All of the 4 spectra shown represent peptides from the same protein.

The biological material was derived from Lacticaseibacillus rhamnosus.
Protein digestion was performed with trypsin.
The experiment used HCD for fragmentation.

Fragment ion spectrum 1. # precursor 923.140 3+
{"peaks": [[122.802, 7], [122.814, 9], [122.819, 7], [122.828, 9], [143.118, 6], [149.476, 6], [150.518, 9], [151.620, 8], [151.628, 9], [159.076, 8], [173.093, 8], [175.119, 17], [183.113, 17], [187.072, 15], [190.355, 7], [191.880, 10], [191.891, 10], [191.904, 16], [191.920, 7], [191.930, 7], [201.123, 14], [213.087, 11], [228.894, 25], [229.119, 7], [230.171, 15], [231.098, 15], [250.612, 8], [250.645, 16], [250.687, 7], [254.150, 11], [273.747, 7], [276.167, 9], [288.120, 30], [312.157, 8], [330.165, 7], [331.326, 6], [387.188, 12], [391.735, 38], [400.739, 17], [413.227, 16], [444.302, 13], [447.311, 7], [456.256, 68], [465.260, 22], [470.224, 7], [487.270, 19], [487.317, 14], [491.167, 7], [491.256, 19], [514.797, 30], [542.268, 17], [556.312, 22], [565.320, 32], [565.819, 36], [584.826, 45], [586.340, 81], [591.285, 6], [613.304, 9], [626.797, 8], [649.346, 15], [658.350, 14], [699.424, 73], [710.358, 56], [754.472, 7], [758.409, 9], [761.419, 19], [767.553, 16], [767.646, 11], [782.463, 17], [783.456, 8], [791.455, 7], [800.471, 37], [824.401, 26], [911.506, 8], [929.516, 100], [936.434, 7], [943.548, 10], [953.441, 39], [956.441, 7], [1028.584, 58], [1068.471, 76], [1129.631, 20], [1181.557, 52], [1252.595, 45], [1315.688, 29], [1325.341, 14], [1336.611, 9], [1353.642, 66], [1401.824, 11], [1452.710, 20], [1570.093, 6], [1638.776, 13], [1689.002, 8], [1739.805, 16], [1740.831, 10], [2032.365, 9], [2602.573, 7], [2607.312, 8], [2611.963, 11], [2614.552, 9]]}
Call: (tmt)-GEAVITEVTGEVTAIDENPAEHTR, firm
Fragment annotation:
- y1, 175.119
- y2, 276.167
- y3, 413.227
- y4, 542.268
- y5, 613.304
- y6, 710.358
- y7, 824.401
- y8, 953.441
- y9, 1068.471
- y10, 1181.557
- y10++, 591.285
- y11, 1252.595
- y11++, 626.797
- y12, 1353.642
- y13, 1452.710
- y15, 1638.776
- b3, 487.270
- b4, 586.340
- b5, 699.424
- b6, 800.471
- b7, 929.516
- b8, 1028.584
- b9, 1129.631
- b11, 1315.688
- y12-NH3, 1336.611
- b6-H2O, 782.463
- b7-H2O, 911.506
- internal-TG, 159.076
- internal-TA, 173.093
- internal-VT-H2O, 183.113
- internal-GE, 187.072
- internal-VT, 201.123
- internal-TE-H2O, 213.087
- internal-EV, 229.119
- internal-TE, 231.098
- internal-TGE, 288.120
- internal-TEV-H2O, 312.157
- internal-TEV, 330.165
- internal-EVTG, 387.188
- cleaved tag, 230.171

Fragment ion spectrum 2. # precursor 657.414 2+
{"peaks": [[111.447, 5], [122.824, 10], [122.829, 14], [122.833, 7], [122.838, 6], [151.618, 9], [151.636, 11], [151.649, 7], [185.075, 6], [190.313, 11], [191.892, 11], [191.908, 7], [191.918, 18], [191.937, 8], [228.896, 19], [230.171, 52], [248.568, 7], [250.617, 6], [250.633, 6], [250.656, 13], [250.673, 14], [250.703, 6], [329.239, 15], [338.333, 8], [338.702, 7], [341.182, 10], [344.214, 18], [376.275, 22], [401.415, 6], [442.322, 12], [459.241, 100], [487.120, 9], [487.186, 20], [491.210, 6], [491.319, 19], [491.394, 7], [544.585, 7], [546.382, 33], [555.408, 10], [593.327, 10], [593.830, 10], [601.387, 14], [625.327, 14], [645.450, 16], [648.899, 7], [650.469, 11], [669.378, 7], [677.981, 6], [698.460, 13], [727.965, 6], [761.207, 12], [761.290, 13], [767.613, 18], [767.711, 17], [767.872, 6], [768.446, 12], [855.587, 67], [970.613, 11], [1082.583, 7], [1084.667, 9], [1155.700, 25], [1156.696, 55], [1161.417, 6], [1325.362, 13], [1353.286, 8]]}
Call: (tmt)-NDPLVGLK(tmt), firm
Fragment annotation:
- y1, 376.275
- y3, 546.382
- y4, 645.450
- y6, 855.587
- y7, 970.613
- b1, 344.214
- b2, 459.241
- b4, 669.378
- b5, 768.446
- precursor-NH3++, 648.899
- cleaved tag, 230.171

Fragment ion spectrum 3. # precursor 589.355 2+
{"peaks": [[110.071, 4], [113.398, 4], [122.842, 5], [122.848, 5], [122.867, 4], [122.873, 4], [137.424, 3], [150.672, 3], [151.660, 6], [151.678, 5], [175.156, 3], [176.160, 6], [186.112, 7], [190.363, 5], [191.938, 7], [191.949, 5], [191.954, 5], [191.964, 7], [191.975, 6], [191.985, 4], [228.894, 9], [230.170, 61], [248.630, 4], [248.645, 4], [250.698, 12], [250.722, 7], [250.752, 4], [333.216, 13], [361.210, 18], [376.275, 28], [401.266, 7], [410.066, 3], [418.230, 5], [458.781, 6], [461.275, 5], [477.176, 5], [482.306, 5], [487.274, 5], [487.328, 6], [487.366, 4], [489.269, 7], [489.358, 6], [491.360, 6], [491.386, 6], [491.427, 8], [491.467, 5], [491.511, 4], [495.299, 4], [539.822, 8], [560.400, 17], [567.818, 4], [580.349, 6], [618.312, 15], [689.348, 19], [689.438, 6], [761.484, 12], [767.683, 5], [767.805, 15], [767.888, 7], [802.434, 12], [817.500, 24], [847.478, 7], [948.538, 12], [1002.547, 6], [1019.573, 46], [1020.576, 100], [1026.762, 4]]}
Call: (tmt)-MGAEAIK(tmt), firm
Fragment annotation:
- y1, 376.275
- y2, 489.358
- y3, 560.400
- y4, 689.438
- y6, 817.500
- b1, 361.210
- b2, 418.230
- b3, 489.269
- b4, 618.312
- b5, 689.348
- b6, 802.434
- a1, 333.216
- a3, 461.275
- precursor-H2O++, 580.349
- cleaved tag, 230.170

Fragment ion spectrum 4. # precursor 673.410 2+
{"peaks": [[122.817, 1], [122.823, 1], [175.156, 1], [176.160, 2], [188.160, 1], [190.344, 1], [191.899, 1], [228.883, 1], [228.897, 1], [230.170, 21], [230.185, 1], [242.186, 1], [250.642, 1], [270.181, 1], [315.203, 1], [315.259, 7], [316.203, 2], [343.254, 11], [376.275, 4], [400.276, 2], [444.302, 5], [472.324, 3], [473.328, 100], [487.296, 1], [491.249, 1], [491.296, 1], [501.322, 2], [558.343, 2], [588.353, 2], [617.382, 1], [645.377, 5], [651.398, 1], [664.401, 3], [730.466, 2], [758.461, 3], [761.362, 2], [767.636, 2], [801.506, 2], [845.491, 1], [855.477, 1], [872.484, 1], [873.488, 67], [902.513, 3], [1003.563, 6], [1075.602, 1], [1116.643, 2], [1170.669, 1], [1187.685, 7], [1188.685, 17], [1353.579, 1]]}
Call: (tmt)-LTGGSIDPK(tmt), firm
Fragment annotation:
- y1, 376.275
- y2, 473.328
- y3, 588.353
- y6, 845.491
- y7, 902.513
- y8, 1003.563
- b1, 343.254
- b2, 444.302
- b3, 501.322
- b4, 558.343
- b5, 645.377
- b6, 758.461
- b7, 873.488
- b7-H2O, 855.477
- a1, 315.259
- a5, 617.382
- a6, 730.466
- precursor-H2O++, 664.401
- cleaved tag, 230.170

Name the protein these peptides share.
DNA-directed RNA polymerase subunit beta' (rpoC, A0A508ZAW6).

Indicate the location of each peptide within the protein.
MGAEAIK (170-176), GEAVITEVTGEVTAIDENPAEHTR (968-991), LTGGSIDPK (1026-1034), NDPLVGLK (1157-1164).

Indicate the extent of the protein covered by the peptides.
Together they cover 48 out of 1220 residues (4%).